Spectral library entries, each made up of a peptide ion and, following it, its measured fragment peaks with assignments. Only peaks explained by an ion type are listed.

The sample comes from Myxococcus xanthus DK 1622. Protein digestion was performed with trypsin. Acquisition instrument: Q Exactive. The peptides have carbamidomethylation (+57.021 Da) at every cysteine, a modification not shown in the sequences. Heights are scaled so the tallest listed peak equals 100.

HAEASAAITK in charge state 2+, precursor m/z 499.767
"110.072","100" imm. H
"86.097","67" imm. L/I
"209.103","58" b2
"129.102","51" y1-H2O
"248.160","42" y2
"84.081","38" imm. K-NH3
"638.288","38" b7
"147.113","36" y1
"181.109","26" a2
"130.086","20" y1-NH3
"74.061","20" imm. T
"567.251","14" b6
"620.271","13" b7-H2O
"790.430","13" y8
"751.379","12" b8
"230.151","11" y2-H2O
"320.135","11" b3-H2O
"861.466","10" y9
"84.045","5" imm. E-H2O
"409.184","5" b4
"361.246","5" y3
"610.290","5" a7
"490.762","5" precursor-H2O^2+
"549.243","4" b6-H2O
"661.385","3" y7
"102.056","3" imm. E
Confidence: 0.99

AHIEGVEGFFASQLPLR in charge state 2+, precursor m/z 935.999
"209.103","100" b2
"322.187","46" b3
"1549.805","39" y14
"1264.665","32" y11
"1662.887","30" y15
"1420.758","29" y13
"1135.627","29" y10
"175.119","20" y1
"607.321","15" b6
"451.231","14" b4
"385.258","12" y3
"181.109","10" a2
"201.123","10" internal VE-CO
"736.361","10" b7
"931.530","10" y8
"251.151","9" internal HI
"508.255","9" b5
"713.433","8" y6
"215.140","7" internal IE-CO
"1363.728","6" y12
"579.325","5" a6
"784.465","5" y7
"229.119","5" internal VE
"900.478","5" y16^2+
"1531.794","3" y14-H2O
"300.155","3" internal IEG
"1078.609","3" y9
"243.135","3" internal IE
"223.157","3" internal HI-CO
"940.465","3" b9
Confidence: 0.98

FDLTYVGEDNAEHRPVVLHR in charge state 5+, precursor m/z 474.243
"721.884","100" y12^2+
"543.613","90" y14^3+
"507.310","71" y8^2+
"175.119","66" y1
"664.372","46" y11^2+
"571.830","46" y9^2+
"607.349","41" y10^2+
"459.225","39" b4-H2O
"187.071","37" internal GE
"814.916","33" y14^2+
"263.103","33" b2
"720.454","24" y6
"481.592","22" y12^3+
"477.234","22" b4
"713.372","20" y12-NH3^2+
"622.283","19" b5-H2O
"438.780","18" y7^2+
"237.123","17" internal TY-CO
"640.294","17" b5
"197.128","16" internal PV
"376.187","15" b3
"215.139","15" internal LT
"247.108","13" internal TY-H2O
"443.253","11" y11^3+
"265.118","11" internal TY
"524.333","11" y4
"425.261","10" y3
"235.107","10" a2
Confidence: 0.99

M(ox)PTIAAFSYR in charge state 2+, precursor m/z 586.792
"714.357","100" y6
"86.097","96" imm. L/I
"181.097","67" b2-CH4SO
"245.095","52" b2
"554.793","51" precursor-CH4SO^2+
"175.119","48" y1
"643.321","46" y5
"827.440","46" y7
"928.488","38" y8
"572.283","22" y4
"136.076","21" imm. Y
"1025.541","18" y9
"120.081","17" imm. F
"328.132","16" b3-H2O
"910.480","14" y8-H2O
"217.101","13" a2
"199.108","12" internal PT
"171.113","11" internal PT-CO
"282.146","11" b3-CH4SO
"425.212","10" y3
"346.142","9" b3
"158.092","8" y1-NH3
"112.087","8" imm. R-NH3
"321.155","7" y2-NH3
Confidence: 0.99